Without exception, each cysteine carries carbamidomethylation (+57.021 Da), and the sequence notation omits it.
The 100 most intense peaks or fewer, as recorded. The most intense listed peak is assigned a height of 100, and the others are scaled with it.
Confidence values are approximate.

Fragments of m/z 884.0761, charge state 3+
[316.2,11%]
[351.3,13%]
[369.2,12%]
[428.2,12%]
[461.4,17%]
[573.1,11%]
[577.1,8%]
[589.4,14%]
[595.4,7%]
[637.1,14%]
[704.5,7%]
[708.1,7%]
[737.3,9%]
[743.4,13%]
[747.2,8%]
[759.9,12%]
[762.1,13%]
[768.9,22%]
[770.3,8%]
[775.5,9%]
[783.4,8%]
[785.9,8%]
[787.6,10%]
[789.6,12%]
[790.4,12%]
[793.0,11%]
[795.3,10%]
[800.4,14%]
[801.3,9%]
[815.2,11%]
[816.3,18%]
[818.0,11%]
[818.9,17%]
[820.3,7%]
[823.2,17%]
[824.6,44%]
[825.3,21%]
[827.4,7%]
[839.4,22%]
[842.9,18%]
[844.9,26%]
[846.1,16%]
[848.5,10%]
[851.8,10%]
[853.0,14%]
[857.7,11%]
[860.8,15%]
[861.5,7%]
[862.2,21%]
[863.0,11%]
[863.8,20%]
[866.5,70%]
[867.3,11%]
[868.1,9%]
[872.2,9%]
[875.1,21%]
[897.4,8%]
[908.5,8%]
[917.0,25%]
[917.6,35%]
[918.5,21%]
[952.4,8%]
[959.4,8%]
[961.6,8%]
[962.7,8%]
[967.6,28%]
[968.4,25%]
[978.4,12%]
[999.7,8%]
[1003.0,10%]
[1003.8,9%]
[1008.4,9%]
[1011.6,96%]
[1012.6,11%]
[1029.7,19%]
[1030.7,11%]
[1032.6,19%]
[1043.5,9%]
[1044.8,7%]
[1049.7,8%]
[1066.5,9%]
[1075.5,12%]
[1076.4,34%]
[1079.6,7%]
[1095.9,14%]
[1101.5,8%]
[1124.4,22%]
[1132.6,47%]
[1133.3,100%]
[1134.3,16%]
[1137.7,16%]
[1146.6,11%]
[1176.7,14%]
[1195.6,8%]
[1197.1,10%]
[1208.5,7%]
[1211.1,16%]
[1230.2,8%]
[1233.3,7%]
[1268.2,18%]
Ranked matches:
- DASINESTGKPQM(+15.99)VM(+15.99)YYNQTKGGV (confidence 98%)
Mods: oxidation on M13 and oxidation on M15
Molecular formula: C111H176N30O41S2
Theoretical neutral mass: 2649.2051 Da
Mass error: +0.5 ppm
Intensity explained: 23%
Bonds covered: 11 of 23
Measured neutral mass: 2649.206 Da
Marked peaks:
369.2  b_4-H2O
461.4  y_5
589.4  y_6
800.4  b_8-H2O
801.3  b_8-H2O isotope
824.6  y_14++
866.5  y_8
867.3  y_8 isotope
917.0  y_16++
967.6  y_17++
1029.7  y_9
1030.7  y_9 isotope
1075.5  y_19++
1132.6  y_20++
1176.7  y_10
1268.2  y_23++

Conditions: Origin (species): Homo sapiens. Experimental condition: material: purified piggyBac transposase (excised gel band); extract: in-gel AspN digest. Spectra were acquired on LTQ Orbitrap Velos. Fragment masses are of low resolution, good to about 0.5 m/z.